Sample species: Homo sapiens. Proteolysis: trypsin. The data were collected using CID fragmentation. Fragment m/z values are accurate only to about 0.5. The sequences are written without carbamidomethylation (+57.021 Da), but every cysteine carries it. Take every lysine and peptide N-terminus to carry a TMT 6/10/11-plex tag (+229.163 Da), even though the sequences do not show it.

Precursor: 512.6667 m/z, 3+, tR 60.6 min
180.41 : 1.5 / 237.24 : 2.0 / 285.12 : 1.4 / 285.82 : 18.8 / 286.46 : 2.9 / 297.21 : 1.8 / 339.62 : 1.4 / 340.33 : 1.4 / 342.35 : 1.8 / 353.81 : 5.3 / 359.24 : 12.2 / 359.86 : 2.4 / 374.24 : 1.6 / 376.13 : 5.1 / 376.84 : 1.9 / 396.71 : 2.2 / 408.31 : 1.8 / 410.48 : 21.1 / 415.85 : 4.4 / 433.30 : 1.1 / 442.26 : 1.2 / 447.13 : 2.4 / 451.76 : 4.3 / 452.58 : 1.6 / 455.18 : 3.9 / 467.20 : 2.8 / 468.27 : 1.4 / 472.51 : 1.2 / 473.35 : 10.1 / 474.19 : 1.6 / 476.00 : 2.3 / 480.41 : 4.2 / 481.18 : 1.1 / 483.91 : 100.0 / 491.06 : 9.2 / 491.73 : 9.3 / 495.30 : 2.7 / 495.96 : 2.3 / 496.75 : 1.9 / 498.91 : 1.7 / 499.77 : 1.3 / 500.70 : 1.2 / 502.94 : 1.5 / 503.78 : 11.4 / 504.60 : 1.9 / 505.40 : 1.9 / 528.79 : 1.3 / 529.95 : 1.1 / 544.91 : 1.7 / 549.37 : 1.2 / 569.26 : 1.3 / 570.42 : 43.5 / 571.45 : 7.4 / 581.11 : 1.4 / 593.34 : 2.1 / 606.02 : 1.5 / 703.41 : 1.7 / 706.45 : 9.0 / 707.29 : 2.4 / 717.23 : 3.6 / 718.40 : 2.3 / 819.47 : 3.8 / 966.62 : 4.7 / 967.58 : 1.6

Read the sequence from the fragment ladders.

At charge 3+, a precursor m/z of 512.6667 gives a neutral mass of 1534.978 Da.

Take water plus a proton (19.018) as the start and read the y series from the C-terminus:
y1 376.13: +357.11 = K(+229.16)
y2 473.35: +97.22 = P
y3 570.42: +97.07 = P
y4 717.23: +146.81 = maybe F, or M(+15.99)
The whole peptide (MH+) lies 818.76 above the last y ion, matching a stretch that the mass alone does not identify

b fragments, read from the N-terminus, starting with one proton (1.007):
b2 480.41: +479.40 = possibly H + L/I, or S + Y, after taking off the terminal +229.16
b3 593.34: +112.93 = L/I
b4 706.45: +113.11 = L/I
b5 819.47: +113.02 = L/I
b6 966.62: +147.15 = maybe F, or M(+15.99)
Last b ion to MH+ minus water: 551.35 = a stretch that the mass alone does not identify

Reading, N- to C-terminus: <gap 479.40>LLL<gap 147.15>PPK (unresolved stretches are given as masses). L is written for L/I.

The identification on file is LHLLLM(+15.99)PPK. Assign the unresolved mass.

(+229.16)-LH accounts for the 479.40 gap (calc. 479.306).
M(+15.99) accounts for the 147.15 gap (calc. 147.035).
The whole peptide comes to 1534.967 Da, against 1534.978 measured.

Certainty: 0.99
Ions assigned:
| m/z | ion |
|---|---|
| 376.13 | y1 |
| 473.35 | y2 |
| 237.24 | y2++ |
| 570.42 | y3 |
| 285.82 | y3++ |
| 717.23 | y4 |
| 415.85 | y5++ |
| 480.41 | b2 |
| 593.34 | b3 |
| 706.45 | b4 |
| 353.81 | b4++ |
| 819.47 | b5 |
| 410.48 | b5++ |
| 966.62 | b6 |
| 483.91 | b6++ |
| 359.24 | y4++ or y1-NH3 |
| 474.19 | y2 M+1 |
| 571.45 | y3 M+1 |
| 707.29 | b4 M+1 |
| 967.58 | b6 M+1 |